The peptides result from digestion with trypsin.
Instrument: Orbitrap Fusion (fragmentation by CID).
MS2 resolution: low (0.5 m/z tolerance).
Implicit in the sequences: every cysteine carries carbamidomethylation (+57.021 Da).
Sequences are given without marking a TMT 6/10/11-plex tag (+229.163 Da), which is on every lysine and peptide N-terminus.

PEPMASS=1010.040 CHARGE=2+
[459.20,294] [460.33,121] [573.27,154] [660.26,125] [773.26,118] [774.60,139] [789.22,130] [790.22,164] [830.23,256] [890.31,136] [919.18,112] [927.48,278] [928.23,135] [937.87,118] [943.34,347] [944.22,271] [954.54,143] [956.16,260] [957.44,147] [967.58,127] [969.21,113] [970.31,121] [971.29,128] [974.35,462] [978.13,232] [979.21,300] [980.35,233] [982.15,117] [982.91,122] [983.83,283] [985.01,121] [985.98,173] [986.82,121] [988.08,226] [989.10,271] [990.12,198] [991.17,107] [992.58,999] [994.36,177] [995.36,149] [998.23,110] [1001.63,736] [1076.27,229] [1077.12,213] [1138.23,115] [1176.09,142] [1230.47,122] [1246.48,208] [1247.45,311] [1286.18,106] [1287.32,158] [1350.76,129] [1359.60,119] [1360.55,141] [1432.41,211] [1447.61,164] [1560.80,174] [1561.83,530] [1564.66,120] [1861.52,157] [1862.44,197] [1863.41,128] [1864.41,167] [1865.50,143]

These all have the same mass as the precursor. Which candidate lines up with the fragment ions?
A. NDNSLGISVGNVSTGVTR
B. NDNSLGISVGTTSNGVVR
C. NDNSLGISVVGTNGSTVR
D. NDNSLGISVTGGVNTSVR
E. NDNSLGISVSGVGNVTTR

Answer: D
b and y ions matched: 12 for A, 13 for B, 13 for C, 15 for D and 12 for E.

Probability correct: 0.99
Peak assignments: 789.22: y8, 890.31: y9, 1076.27: y11, 1246.48: y13, 1359.60: y14, 1560.80: y16, 459.20: b2, 573.27: b3, 660.26: b4, 773.26: b5, 830.23: b6, 943.34: b7, 1230.47: b10, 1287.32: b11, 971.29: y10-H2O, 460.33: b2 M+1